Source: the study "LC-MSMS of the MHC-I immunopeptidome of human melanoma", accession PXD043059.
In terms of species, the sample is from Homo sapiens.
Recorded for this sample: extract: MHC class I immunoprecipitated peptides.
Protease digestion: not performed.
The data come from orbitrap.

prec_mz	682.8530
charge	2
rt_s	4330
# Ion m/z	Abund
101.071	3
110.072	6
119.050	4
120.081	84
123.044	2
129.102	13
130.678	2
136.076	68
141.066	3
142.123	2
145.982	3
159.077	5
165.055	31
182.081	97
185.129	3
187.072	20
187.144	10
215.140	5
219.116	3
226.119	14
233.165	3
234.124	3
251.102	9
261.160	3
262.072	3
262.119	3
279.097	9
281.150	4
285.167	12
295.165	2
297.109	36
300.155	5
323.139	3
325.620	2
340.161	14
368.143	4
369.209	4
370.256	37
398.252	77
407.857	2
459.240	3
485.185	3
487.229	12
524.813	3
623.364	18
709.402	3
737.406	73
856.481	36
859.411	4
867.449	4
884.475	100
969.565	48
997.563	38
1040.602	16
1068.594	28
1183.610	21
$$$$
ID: RQIPQNFIADY
Confidence in the match: 0.99
Close rivals: none found
Mods: none
Calculated mass: 1363.6884 Da
Bonds covered: 8 of 10
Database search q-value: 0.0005
Matched peaks: 101.071: Q immonium, 120.081: F immonium, 136.076: Y immonium, 159.077: internal-AD-CO, 182.081: y1, 185.129: internal-IA, 187.072: internal-AD, 226.119: internal-PQ, 233.165: internal-FI-CO, 234.124: internal-NF-CO, 261.160: internal-FI, 262.119: internal-NF, 279.097: y2-H2O, 285.167: b2, 297.109: y2, 300.155: internal-IAD, 340.161: internal-PQN, 368.143: y3, 369.209: b6^2, 370.256: a3, 398.252: b3, 487.229: internal-PQNF, 623.364: b5, 737.406: b6, 856.481: a7, 867.449: b7-NH3, 884.475: b7, 969.565: a8, 997.563: b8, 1040.602: a9, 1068.594: b9